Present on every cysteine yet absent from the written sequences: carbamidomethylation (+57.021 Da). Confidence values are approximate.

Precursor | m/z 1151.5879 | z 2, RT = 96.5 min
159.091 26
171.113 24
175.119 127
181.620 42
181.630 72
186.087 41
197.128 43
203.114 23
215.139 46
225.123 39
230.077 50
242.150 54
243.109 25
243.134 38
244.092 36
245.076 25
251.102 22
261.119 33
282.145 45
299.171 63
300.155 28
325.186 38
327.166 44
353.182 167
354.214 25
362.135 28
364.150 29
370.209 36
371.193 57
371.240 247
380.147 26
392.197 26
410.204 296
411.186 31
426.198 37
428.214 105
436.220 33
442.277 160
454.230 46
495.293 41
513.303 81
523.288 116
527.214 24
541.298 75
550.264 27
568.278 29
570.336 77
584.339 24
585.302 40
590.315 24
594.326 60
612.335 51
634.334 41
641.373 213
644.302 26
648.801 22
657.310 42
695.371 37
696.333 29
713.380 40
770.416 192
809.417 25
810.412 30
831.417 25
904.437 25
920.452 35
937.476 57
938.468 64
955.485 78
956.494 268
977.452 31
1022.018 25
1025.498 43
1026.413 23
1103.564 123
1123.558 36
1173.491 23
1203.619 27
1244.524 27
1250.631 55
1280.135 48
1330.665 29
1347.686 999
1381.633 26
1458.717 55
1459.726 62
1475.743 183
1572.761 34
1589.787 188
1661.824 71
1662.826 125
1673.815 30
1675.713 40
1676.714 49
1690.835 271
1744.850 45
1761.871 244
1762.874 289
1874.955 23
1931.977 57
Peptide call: ELQGLATNQPFFWEAQAPVR (very high, 99%)
PTMs: none; Mass error: +3.1 ppm; Matched intensity: 77%; Cleavages seen: 17 of 19; Stretches of unproven order: E1-L2, P18-V19
Peak identities:
W immonium	159.091
int(GL)	171.113
y1	175.119
int(QG)	186.087
int(PV)	197.128
a2	215.139
b2-H2O	225.123
int(LQ)	242.150
int(NQ)	243.109
b2	243.134
int(LQG)	299.171
b3-H2O	353.182
y3-NH3	354.214
int(QGLA)	370.209
b3	371.193
y3	371.240
int(PFF)	392.197
b4-H2O	410.204
b4-NH3	411.186
b4	428.214
y4	442.277
a5	513.303
b5-H2O	523.288
b5	541.298
y5	570.336
a6	584.339
b6-H2O	594.326
b6	612.335
y6	641.373
b7-H2O	695.371
b7	713.380
y7	770.416
b8-H2O	809.417
b9-H2O	937.476
b9	955.485
y8	956.494
y18-NH3(2+)	1022.018
y9	1103.564
y10	1250.631
y11-NH3	1330.665
y11	1347.686
y12-NH3	1458.717
y12-NH3 isotope	1459.726
y12	1475.743
y13-NH3	1572.761
y13	1589.787
y14-NH3	1673.815
y14	1690.835
y15-NH3	1744.850
y15	1761.871
y15 isotope	1762.874
y16	1874.955
y17	1931.977

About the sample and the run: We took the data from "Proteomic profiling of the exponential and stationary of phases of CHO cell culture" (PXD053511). The sample was sourced from Cricetulus griseus. Experimental condition: strain: CHO-K1GS (non-antibody producing); material: cell pellet; medium: CD FortiCHO with 4 mM L-glutamine; treatment: cycloheximide before harvest; dose: 100 µg/ml for 5 min; time: 96 h (exponential phase). Digestion of the proteins employed trypsin. Measured on Orbitrap Eclipse (HCD).